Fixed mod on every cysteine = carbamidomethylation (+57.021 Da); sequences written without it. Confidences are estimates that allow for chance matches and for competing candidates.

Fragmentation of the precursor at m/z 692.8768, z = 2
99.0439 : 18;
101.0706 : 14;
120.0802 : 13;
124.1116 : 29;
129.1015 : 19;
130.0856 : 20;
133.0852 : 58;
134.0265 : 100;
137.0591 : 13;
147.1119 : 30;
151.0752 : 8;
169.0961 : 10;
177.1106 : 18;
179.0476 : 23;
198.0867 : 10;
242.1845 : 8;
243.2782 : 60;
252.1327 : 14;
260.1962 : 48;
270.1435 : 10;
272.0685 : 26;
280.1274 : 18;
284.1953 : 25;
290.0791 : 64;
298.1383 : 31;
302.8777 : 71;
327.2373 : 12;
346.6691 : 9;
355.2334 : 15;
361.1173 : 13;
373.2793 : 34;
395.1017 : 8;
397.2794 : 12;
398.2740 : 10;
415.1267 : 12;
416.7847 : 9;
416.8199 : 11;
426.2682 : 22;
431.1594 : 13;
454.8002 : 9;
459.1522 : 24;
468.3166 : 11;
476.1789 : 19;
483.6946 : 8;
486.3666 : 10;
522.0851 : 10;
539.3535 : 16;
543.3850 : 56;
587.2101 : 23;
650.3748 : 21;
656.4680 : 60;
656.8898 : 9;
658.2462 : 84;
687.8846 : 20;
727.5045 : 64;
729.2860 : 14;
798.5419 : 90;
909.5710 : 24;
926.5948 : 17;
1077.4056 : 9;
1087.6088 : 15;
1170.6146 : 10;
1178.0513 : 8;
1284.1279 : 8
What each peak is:
129.1015 → y1-H2O
130.0856 → y1-NH3
147.1119 → y1
242.1845 → y2-H2O
260.1962 → y2
284.1953 → internal-LGL
298.1383 → b3-H2O
355.2334 → internal-ALGL
373.2793 → y3
397.2794 → internal-LGLI
476.1789 → b4
486.3666 → y4
543.3850 → y5
587.2101 → b5
656.4680 → y6
658.2462 → b6
727.5045 → y7
729.2860 → b7
798.5419 → y8
909.5710 → y9
Peptide: ESVCQ[-17.0265]AALGLILK
P(correct): 75%
Lower-ranked matches: n/a
Neutral mass: 1383.739 Da

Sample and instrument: Species sampled: Mus musculus. Experimental condition: genotype: wild type; treatment: anti-MCCA antibody pull-down. Digestion: trypsin. Acquisition: HCD on Q Exactive.